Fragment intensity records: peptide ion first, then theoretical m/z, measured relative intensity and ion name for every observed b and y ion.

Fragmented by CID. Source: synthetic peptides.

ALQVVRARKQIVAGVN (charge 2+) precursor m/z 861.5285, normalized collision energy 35
289.151 7 y3
313.187 67 b3
360.188 13 y4
412.255 67 b4
447.785 12 b8^2
459.256 26 y5
511.324 93 b5
511.833 93 b9^2
528.320 37 y10^2
572.340 24 y6
575.862 101 b10^2
606.370 12 y11^2
632.404 157 b11^2
655.904 30 y12^2
667.425 244 b6
681.938 198 b12^2
700.399 93 y7
705.439 35 y13^2
717.457 163 b13^2
738.462 107 b7
745.968 250 b14^2
769.468 44 y14^2
795.502 999 b15^2
828.494 127 y8
894.563 133 b8
984.595 22 y9
1022.658 49 b9
1055.632 78 y10
1150.717 14 b10
1211.733 10 y11
1263.801 2 b11
1310.802 3 y12
1537.928 3 y14

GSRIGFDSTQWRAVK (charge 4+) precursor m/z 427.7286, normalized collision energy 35
145.061 16 b2
147.113 15 y1
151.085 2 b3^2
158.445 2 y4^3
159.113 4 y3^2
207.627 8 b4^2
236.137 38 b5^2
237.163 9 y4^2
246.181 6 y2
263.157 33 y6^3
296.840 71 y7^3
301.162 124 b3
309.672 229 b6^2
317.218 10 y3
325.851 74 y8^3
330.203 81 y5^2
364.193 164 y9^3
367.185 431 b7^2
394.232 100 y6^2
410.701 180 b8^2
413.216 306 y10^3
414.246 311 b4
432.223 3 y11^3
444.756 216 y7^2
464.565 11 b12^3
469.917 18 y12^3
471.267 201 b5
473.319 14 y4
488.244 797 b13^3
488.272 797 y8^2
521.267 46 b14^3
525.254 25 b10^2
545.786 999 y9^2
550.962 70 y14^3
618.294 147 b11^2
618.336 147 b6
619.320 308 y10^2
647.831 118 y11^2
659.399 14 y5
696.344 3 b12^2
704.373 11 y12^2
731.863 20 b13^2
733.363 39 b7
781.397 1 b14^2
787.457 3 y6
820.395 3 b8
921.442 1 b9
975.537 1 y8
1049.501 1 b10

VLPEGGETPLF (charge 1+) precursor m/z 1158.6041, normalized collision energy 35
376.223 29 y3
439.255 3 b4
477.271 44 y4
496.277 6 b5
553.298 131 b6
606.313 6 y5
663.335 4 y6
682.341 52 b7
720.356 58 y7
783.388 421 b8
849.399 5 y8
880.441 30 b9
946.452 999 y9
993.525 267 b10
1059.536 13 y10

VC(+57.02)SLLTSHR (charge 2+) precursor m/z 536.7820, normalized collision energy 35
175.119 78 y1
260.106 299 b2
307.174 14 y5^2
312.178 109 y2
347.138 77 b3
363.716 38 y6^2
399.210 231 y3
407.233 120 y7^2
460.222 215 b4
487.248 444 y8^2
500.258 661 y4
573.307 83 b5
613.342 460 y5
674.354 32 b6
726.426 239 y6
761.386 31 b7
813.458 999 y7
898.445 65 b8
973.488 30 y8

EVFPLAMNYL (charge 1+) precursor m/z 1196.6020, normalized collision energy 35
376.187 3 b3
409.208 10 y3
473.239 6 b4
540.249 64 y4
586.324 41 b5
611.286 40 y5
657.361 178 b6
724.370 11 y6
788.401 219 b7
821.423 999 y7
902.444 170 b8
968.491 667 y8
1065.507 808 b9
1067.559 4 y9

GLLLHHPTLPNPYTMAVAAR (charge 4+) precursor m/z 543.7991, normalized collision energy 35
159.100 1 y3^2
171.113 24 b2
175.119 23 y1
208.634 11 y4^2
244.153 11 y5^2
246.156 67 y2
284.197 60 b3
290.505 3 b8^3
309.673 73 y6^2
317.193 196 y3
328.199 2 b9^3
336.203 7 b6^2
360.197 159 y7^2
360.550 159 b10^3
384.729 4 b7^2
397.281 24 b4
398.565 12 b11^3
416.262 452 y4
430.915 272 b12^3
435.253 21 b8^2
485.270 4 b13^3
487.299 493 y5
490.255 65 y9^2
491.795 56 b9^2
518.952 908 b14^3
534.340 40 b5
547.277 67 y10^2
595.803 1 y11^2
597.343 999 b11^2
618.339 286 y6
619.334 245 b17^3
630.333 3 y17^3
645.870 93 b12^2
652.345 4 y12^2
668.028 5 y18^3
671.399 127 b6
702.869 15 y13^2
705.723 4 y19^3
719.387 574 y7
727.401 402 b13^2
751.395 3 y14^2
768.452 2 b7
777.925 315 b14^2
843.445 139 b15^2
878.964 128 b16^2
882.450 5 y8
928.498 18 b17^2
944.996 1 y17^2
979.503 1 y9
982.583 14 b9
1001.538 1 y18^2
1079.636 1 b10
1193.679 2 b11
1290.732 1 b12

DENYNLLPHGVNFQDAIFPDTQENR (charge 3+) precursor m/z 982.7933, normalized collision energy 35
359.120 42 b3
418.204 30 y3
430.199 39 y7^2
503.733 49 y8^2
522.183 31 b4
546.263 64 y4
548.757 109 b9^2
560.275 20 y9^2
577.267 22 b10^2
595.794 92 y10^2
636.226 73 b5
647.311 116 y5
653.307 44 y11^2
683.823 74 b12^2
717.336 32 y12^2
749.310 84 b6
757.357 85 b13^2
762.338 55 y6
790.871 103 y13^2
821.386 131 b14^2
859.390 940 y7
862.394 162 b7
878.900 50 b15^2
897.426 328 y15^2
914.418 265 b16^2
959.447 161 b8
970.961 623 b17^2
994.466 74 y17^2
1006.459 999 y8
1042.993 441 y18^2
1044.495 568 b18^2
1093.021 150 b19^2
1099.535 202 y19^2
1119.543 183 y9
1150.535 50 b20^2
1153.527 96 b10
1156.077 175 y20^2
1190.580 145 y10
1213.098 204 y21^2
1252.596 140 b11
1265.088 101 b22^2
1294.630 35 y22^2
1305.607 55 y11
1329.609 41 b23^2
1351.651 22 y23^2
1366.639 51 b12
1386.630 32 b24^2
1416.173 49 y24^2
1433.666 28 y12
1513.707 49 b13
1641.766 10 b14
1827.830 3 b16
1940.914 21 b17

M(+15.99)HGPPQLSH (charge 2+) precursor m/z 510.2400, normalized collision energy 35
156.077 196 y1
220.092 2 b4^2
243.109 160 y2
285.102 567 b2
332.647 2 b6^2
342.123 324 b3
356.193 78 y3
368.193 4 y7^2
389.189 27 b7^2
432.705 39 b8^2
436.722 110 y8^2
439.176 18 b4
484.251 56 y4
581.304 62 y5
664.287 80 b6
678.357 480 y6
735.378 999 y7
777.371 179 b7
864.403 269 b8
872.437 38 y8

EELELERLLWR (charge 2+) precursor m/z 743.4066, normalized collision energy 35
259.092 34 b2
361.198 77 y2
372.177 141 b3
372.237 141 y5^2
436.759 15 y6^2
450.227 1 b7^2
474.282 84 y3
493.301 293 y7^2
501.219 20 b4
506.769 2 b8^2
557.822 36 y8^2
563.311 13 b9^2
587.366 184 y4
614.303 999 b5
614.364 999 y9^2
656.351 17 b10^2
678.885 446 y10^2
743.346 1 b6
743.468 1 y5
872.510 14 y6
899.447 60 b7
985.594 16 y7
1012.531 47 b8
1114.637 7 y8
1125.615 150 b9
1227.721 5 y9
1311.694 199 b10
1356.763 1 y10

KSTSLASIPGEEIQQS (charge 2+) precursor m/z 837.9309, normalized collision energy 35
234.108 1 y2
317.182 2 b3
362.167 11 y3
404.214 2 b4
443.256 1 b9^2
475.251 6 y4
517.298 18 b5
588.335 46 b6
600.809 1 b12^2
604.294 9 y5
657.351 12 b13^2
675.367 46 b7
721.380 8 b14^2
733.336 6 y6
785.410 99 b15^2
788.451 937 b8
790.358 50 y7
885.504 12 b9
887.411 999 y8
942.525 3 b10
1000.495 57 y9
1071.568 22 b11
1087.527 38 y10
1158.564 22 y11
1200.611 20 b12
1271.648 5 y12
1313.695 65 b13
1358.680 2 y13
1441.753 35 b14
1459.728 3 y14